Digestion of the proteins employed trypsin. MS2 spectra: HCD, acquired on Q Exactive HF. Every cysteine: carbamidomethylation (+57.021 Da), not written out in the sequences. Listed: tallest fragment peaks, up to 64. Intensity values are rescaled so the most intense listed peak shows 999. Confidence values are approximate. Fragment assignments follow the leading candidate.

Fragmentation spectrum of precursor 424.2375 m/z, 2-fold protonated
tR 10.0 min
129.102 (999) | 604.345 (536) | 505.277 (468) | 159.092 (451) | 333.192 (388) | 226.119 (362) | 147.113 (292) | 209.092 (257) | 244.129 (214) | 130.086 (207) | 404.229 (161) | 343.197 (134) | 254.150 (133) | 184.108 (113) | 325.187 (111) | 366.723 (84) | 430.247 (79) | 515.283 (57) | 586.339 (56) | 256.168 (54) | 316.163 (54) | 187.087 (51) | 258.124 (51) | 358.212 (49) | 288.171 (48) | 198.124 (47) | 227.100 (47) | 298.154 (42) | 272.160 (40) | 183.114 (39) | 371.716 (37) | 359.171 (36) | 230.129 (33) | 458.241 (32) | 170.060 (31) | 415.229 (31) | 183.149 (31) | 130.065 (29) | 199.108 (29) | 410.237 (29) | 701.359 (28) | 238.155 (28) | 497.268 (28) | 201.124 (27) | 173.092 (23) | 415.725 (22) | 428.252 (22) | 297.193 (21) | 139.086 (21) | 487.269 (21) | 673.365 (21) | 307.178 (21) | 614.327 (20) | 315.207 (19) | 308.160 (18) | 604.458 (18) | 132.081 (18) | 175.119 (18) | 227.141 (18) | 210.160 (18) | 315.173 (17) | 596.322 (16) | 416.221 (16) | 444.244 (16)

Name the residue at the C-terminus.
Lysine, symbol K.

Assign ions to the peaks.
y1-H2O: 129.102
y1-NH3: 130.086
y1: 147.113
imm(W): 159.092
int(TA): 173.092
int(VT-H2O): 183.114
int(VT): 201.124
b2-H2O: 226.119
b2-NH3: 227.100
int(AW-CO): 230.129
b2: 244.129
int(VTA-H2O): 254.150
int(AW): 258.124
int(VTA): 272.160
y2-NH3: 316.163
b3-H2O: 325.187
y2: 333.192
b3: 343.197
y6-NH3(2+): 358.212
int(TAW): 359.171
y6(2+): 366.723
y3: 404.229
precursor-H2O(2+): 415.229
precursor-NH3(2+): 415.725
b4: 444.244
int(VTAW): 458.241
y4-H2O: 487.269
b5-H2O: 497.268
y4: 505.277
b5: 515.283
y5-H2O: 586.339
y5: 604.345
a6: 673.365
b6: 701.359

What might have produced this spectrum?
DKVTAWK
Probability correct: 99%

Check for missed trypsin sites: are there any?
1: after K2.

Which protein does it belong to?
Inter-alpha-trypsin inhibitor heavy chain H1 (ITIH1, P19827), residues 115 to 121.

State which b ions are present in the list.
b2, b3, b4, b5 and b6.

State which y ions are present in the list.
y1, y2, y3, y4, y5 and y6.